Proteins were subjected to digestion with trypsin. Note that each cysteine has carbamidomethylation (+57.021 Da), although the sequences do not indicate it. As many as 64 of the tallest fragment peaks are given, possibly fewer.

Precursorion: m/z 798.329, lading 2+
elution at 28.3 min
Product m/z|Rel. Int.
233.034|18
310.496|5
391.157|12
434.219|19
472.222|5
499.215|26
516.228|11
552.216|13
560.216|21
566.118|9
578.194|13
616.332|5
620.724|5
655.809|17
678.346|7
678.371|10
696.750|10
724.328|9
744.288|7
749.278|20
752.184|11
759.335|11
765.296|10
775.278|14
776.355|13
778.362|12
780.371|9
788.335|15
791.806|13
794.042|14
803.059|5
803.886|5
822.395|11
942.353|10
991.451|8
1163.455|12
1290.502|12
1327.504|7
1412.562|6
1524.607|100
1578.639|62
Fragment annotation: 434.219 (y3 +QMR) | 678.346 (y5 +LM) | 822.395 (y7 +GS) | 1524.607 (y13) | 499.215 (b5) | 1290.502 (b12)
Match: APTDNDCGSLMQMR
P(correct): 90%
Next best: nothing close
Mods: only the fixed ones; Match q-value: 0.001; Observed mass: 1594.643 Da; Residues the ladder does not order: P2-N5, D6-C7, G8-S9, L10-M11, M13-R14